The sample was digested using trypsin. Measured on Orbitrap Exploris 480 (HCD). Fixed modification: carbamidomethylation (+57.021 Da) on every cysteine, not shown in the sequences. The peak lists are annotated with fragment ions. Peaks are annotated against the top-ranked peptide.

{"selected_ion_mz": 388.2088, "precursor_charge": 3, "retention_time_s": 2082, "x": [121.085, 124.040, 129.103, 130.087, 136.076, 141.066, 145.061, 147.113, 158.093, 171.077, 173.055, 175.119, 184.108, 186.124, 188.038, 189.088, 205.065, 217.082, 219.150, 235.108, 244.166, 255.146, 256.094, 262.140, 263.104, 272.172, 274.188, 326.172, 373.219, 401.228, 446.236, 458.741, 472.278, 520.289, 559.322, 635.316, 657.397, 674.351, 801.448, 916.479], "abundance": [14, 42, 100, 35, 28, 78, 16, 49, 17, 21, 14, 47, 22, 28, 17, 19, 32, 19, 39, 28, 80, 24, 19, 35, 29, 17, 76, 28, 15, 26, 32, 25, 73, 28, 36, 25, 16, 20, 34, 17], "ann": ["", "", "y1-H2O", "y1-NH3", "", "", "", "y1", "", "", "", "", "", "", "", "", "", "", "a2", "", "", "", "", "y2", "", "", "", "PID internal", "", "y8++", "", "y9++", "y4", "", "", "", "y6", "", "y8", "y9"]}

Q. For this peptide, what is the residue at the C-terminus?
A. Lysine (K).

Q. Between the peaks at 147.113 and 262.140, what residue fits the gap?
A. A gap of 115.027 fits aspartate (D), residue mass 115.027.

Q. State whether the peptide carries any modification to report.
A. Yes. What should be reported: deamidation on N3.

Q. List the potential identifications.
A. VFN(deam)GSGKPIDK
Assignment confidence: secure, 99%
Lower-ranked matches: none close